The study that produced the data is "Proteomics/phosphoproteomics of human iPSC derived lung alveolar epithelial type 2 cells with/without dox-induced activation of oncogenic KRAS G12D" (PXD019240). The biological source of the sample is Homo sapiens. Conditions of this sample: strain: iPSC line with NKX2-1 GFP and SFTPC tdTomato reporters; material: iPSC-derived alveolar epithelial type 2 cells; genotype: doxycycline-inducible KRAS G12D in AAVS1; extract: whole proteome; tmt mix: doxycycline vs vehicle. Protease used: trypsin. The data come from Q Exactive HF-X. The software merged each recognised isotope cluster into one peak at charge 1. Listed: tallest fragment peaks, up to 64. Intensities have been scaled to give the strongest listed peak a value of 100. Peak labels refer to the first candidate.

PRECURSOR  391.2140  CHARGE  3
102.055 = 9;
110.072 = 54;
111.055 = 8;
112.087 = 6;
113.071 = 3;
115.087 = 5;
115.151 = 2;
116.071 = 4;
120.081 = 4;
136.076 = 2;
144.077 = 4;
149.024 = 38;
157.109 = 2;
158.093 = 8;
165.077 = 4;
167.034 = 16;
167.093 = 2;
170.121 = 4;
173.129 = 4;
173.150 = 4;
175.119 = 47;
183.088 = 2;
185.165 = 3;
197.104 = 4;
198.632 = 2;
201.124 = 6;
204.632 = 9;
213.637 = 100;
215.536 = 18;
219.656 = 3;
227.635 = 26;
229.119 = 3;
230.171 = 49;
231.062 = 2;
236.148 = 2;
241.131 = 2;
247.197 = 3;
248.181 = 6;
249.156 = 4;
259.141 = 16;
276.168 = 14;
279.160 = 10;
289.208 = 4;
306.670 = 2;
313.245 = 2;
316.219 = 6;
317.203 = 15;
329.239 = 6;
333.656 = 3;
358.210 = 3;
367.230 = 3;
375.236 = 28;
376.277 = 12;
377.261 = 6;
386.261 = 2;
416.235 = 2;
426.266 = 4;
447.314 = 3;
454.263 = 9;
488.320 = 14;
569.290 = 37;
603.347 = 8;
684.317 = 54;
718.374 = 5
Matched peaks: Imm-H at 110.072 | Imm-R-NH3 at 112.087 | y1-H2O at 157.109 | y1-NH3 at 158.093 | int VT-CO at 173.129 | y1 at 175.119 | int VT at 201.124 | b2^2 at 227.635 | int DI at 229.119 | tag ion at 230.171 | int DD at 231.062 | y4-NH3^2 at 236.148 | y2-NH3 at 259.141 | y2 at 276.168 | a1 at 289.208 | b1 at 317.203 | b4-H2O^2 at 333.656 | y3-NH3 at 358.210 | y3 at 375.236 | a2 at 426.266 | b2 at 454.263 | y4 at 488.320 | b3 at 569.290 | y5 at 603.347 | b4 at 684.317 | y6 at 718.374
Shortlist:
  [+229.1629]-SHDDIVTR [99%]
Chemical formula: C46[13C]4H83N14[15N]O17
Calculated mass: 1170.6196 Da
Bonds covered: 7 of 7
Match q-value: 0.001
Species: Homo sapiens
Order not fixed by the main ion series: none